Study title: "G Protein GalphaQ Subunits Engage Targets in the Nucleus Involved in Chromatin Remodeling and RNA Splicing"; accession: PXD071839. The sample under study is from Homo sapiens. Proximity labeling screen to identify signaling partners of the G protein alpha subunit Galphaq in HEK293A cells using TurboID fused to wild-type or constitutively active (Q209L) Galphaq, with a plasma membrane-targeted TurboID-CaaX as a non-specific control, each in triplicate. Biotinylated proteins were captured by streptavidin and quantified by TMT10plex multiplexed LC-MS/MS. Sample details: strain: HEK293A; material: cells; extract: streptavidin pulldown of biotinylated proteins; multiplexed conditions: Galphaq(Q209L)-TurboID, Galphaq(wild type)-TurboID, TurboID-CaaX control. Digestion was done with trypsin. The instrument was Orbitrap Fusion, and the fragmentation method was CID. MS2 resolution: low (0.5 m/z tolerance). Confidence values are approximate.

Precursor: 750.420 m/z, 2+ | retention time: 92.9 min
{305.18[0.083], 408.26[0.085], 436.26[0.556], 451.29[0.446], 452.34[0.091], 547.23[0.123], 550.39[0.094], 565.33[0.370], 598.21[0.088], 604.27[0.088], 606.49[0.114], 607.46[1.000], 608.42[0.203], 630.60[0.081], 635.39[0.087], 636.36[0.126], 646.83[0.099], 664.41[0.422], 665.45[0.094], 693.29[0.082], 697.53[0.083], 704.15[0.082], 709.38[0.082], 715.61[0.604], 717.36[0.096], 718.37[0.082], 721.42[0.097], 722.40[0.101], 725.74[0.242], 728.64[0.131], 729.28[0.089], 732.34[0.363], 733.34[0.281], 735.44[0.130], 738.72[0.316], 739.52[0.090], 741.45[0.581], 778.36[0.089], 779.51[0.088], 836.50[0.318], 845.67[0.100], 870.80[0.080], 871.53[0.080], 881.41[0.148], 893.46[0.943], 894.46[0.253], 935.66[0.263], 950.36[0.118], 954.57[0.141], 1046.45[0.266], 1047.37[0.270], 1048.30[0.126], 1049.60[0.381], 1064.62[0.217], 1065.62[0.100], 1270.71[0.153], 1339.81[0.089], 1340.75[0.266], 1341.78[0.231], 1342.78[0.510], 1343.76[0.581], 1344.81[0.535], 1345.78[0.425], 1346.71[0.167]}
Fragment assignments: 408.26 is a_1, 436.26 is b_1, 451.29 is y_1, 452.34 is y_1 M+1, 547.23 is b_2-18, 550.39 is y_2, 565.33 is b_2, 607.46 is y_3, 608.42 is y_3 M+1, 636.36 is a_3, 664.41 is b_3, 665.45 is b_3 M+1, 721.42 is b_4, 722.40 is y_4, 741.45 is precursor-18^2, 778.36 is b_5, 779.51 is y_5, 836.50 is y_6, 893.46 is b_6, 894.46 is b_6 M+1, 935.66 is y_7, 950.36 is b_7, 1049.60 is b_8, 1064.62 is y_8, 1065.62 is y_8 M+1
Peptide candidates:
* [TMTpro]-MQ[Deamidated]VGGDGVK[TMTpro], probability 0.99
Modified residues: a TMTpro tag on the N-terminus, deamidation on Q2 and a TMTpro tag on K9; Calculated monoisotopic mass: 1498.8311 Da; Intensity explained: 49%; Cleavages seen: 8 of 8; Organism: Homo sapiens; Neutral mass: 1498.825 Da; Order not fixed by the main ion series: none